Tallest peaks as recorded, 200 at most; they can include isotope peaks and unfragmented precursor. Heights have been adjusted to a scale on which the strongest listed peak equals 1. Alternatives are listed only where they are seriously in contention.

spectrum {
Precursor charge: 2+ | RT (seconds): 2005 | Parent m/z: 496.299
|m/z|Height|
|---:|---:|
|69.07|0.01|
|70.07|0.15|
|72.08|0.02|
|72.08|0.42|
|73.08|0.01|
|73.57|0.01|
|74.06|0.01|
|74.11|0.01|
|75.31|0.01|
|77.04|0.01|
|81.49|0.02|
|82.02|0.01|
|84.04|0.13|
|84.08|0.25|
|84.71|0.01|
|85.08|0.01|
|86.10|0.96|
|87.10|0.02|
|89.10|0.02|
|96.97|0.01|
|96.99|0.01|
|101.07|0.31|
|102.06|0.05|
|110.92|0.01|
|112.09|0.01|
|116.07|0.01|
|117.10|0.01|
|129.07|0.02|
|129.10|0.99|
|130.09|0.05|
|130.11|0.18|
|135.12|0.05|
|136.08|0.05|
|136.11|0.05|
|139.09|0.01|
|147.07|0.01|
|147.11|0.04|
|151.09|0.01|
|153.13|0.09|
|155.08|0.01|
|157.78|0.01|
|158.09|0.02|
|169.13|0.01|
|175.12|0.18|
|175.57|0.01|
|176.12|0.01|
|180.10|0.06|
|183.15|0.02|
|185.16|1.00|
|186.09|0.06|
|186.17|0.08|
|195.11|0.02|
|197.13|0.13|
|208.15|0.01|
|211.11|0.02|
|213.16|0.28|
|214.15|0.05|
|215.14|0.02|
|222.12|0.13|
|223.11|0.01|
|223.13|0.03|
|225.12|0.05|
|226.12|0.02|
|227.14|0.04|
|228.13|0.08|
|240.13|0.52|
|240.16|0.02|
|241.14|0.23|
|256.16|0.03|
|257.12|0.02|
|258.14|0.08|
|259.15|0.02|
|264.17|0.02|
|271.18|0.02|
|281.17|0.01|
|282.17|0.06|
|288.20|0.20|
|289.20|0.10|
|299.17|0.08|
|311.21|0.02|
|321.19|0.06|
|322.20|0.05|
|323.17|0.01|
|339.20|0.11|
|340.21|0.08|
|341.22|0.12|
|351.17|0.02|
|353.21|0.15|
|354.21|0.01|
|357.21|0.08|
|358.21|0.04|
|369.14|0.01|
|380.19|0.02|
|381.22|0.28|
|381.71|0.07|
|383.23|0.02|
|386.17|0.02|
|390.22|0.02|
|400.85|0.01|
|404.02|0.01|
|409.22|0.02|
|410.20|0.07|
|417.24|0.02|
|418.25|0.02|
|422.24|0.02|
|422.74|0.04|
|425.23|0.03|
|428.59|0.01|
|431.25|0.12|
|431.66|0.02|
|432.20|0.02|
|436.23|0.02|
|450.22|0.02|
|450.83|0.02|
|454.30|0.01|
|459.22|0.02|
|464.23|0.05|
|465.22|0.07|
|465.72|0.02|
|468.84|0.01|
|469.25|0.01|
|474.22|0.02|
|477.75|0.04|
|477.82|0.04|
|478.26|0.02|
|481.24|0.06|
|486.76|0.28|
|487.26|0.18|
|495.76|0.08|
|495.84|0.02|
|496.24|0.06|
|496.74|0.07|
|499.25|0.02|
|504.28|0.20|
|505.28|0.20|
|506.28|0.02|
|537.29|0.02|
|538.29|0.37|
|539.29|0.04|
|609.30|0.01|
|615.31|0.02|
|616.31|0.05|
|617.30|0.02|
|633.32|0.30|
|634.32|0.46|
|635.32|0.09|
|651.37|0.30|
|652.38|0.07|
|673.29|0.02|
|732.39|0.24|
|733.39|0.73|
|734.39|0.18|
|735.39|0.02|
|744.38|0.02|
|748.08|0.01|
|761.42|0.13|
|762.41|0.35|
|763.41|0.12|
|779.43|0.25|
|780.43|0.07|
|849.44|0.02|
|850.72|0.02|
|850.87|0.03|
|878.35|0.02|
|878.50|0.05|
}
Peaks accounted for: y(1) +K(+6) (153.13), y(2) +E (282.17), y(3) +A (353.21), y(5) +GQ (538.29), y(6) +L (651.37), y(7) +Q (779.43), y(7)^2+ (390.22), y(8) +V (878.50), b(2) +LV (213.16), b(3) +Q (341.22), b(4) +L (454.30), y(1)-H2O (135.12), y(1)-NH3 (136.11), y(2)-H2O (264.17), y(7)-H2O (761.42), y(7)-NH3 (762.41), y(7)-H2O^2+ (381.22), y(8)-NH3^2+ (431.25), a(2) (185.16), int(GQA) (257.12), int(QLG) (299.17), int(GQAE) (386.17), V immonium (72.08), E-H2O immonium (84.04), L/I immonium (86.10), Q immonium (101.07), E immonium (102.06), V immonium isotope (73.08), L/I immonium isotope (87.10), a(2) isotope (186.17), y(3) isotope (354.21), y(7)-H2O^2+ isotope (381.71), y(5) isotope (539.29), y(6) isotope (652.38), y(7)-NH3 isotope (763.41), y(7) isotope (780.43)
Candidate: LVQLGQAEK(+6) (99%)
Modified residues: a heavy SILAC label on K9; Monoisotopic mass: 990.5805 Da; Intensity explained: 41%; Organism: Mus musculus; Measured neutral mass: 990.583 Da

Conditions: Source organism: Mus musculus. Conditions of this sample: medium: heavy lysine (13C6-lysine) diet. Protease for the digest: trypsin. The instrument in this experiment was Q Exactive; ions were fragmented by HCD.